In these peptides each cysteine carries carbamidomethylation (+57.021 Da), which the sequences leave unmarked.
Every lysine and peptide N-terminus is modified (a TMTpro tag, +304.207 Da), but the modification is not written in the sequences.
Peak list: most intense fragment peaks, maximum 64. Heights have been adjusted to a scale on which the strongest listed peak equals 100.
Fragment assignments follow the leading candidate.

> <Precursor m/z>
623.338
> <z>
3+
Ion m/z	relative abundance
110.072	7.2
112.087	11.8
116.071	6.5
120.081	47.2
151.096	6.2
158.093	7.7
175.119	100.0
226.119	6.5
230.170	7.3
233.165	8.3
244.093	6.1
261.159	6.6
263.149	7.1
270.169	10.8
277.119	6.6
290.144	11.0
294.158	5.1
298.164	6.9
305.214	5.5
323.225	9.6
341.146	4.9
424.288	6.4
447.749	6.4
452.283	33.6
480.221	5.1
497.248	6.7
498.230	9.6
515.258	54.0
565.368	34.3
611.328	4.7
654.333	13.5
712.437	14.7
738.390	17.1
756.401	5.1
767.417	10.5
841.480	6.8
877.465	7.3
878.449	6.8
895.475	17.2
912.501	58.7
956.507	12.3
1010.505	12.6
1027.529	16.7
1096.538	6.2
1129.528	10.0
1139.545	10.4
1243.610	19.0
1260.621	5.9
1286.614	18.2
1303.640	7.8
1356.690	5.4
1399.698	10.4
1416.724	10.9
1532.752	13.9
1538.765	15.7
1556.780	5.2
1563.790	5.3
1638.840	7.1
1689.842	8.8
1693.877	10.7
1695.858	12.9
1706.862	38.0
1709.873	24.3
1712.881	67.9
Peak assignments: 175.119: y1 +R | 290.144: y2 +D | 515.258: y4 +PQ | 912.501: y7 +QIR | 1027.529: y8 +D | 1303.640: y10 +FE | 1416.724: y11 +I | 452.283: b1 +F | 565.368: b2 +I | 712.437: b3 +F | 841.480: b4 +E | 956.507: b5 +D | 1693.877: b11 | 158.093: y1-NH3 | 497.248: y4-H2O | 498.230: y4-NH3 | 654.333: y5-NH3 | 767.417: y6-NH3 | 895.475: y7-NH3 | 447.749: y7-H2O++ | 1010.505: y8-NH3 | 1139.545: y9-NH3 | 1286.614: y10-NH3 | 1399.698: y11-NH3 | 424.288: a1 | 226.119: internal-PQ | 233.165: internal-IF-CO | 244.093: internal-DQ | 261.159: internal-IF | 277.119: internal-FE | 341.146: internal-PQD | 112.087: R-NH3 immonium | 120.081: F immonium | 305.214: whole tag
Call: FIFEDQIRPQDR
ID confidence: 99%
Other possibilities: none found
Chemical formula: C78[13C]7H131N21[15N]2O24; Intensity explained: 63%; Bond coverage: 8 of 11; Organism: Homo sapiens; Order not fixed by the main ion series: Q6-R8, P9-Q10

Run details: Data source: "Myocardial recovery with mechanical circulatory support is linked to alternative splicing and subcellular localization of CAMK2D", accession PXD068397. Taxonomy: Homo sapiens. Digestion of the proteins employed trypsin. The mass spectrometer used for acquisition was Q Exactive HF-X. Charge deconvolution was applied to those fragments whose charge was readable.